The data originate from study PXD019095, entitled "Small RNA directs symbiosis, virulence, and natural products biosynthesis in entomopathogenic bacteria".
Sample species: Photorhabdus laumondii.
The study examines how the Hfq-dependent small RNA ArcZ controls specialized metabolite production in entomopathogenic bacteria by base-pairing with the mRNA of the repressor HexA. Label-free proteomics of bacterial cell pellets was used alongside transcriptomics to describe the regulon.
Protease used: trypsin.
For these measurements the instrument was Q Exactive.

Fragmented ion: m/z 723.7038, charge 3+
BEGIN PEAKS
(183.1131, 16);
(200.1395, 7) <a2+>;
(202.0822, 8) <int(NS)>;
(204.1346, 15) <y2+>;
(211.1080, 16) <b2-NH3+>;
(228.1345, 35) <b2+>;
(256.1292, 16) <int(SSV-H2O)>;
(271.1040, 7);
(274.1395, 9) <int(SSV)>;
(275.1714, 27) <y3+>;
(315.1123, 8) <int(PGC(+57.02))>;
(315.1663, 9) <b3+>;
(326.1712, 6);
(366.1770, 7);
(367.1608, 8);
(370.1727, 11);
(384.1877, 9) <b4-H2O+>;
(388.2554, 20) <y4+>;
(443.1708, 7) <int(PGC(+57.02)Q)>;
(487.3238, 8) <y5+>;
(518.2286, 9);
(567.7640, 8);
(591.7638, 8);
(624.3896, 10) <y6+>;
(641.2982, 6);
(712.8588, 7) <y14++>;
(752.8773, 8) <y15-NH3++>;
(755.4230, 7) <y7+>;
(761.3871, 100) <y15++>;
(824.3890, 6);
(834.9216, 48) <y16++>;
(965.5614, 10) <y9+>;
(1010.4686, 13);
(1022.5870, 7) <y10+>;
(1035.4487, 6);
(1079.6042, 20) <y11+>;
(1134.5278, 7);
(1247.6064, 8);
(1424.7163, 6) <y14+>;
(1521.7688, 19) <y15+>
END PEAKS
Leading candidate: LNSSVFPGC(+57.02)QGGPLMHVIAGK
Chance of being right: 0.99
Elemental formula: C95H153N27O27S2; Calculated mass: 2168.0871 Da; Precursor error: +1.2 ppm; Bond coverage: 14 of 20; Taxon: Photorhabdus laumondii; Measured neutral mass: 2168.090 Da; Stretches of unproven order: L1-N2, S4-V5, G8-Q10, P13-L14, G20-K21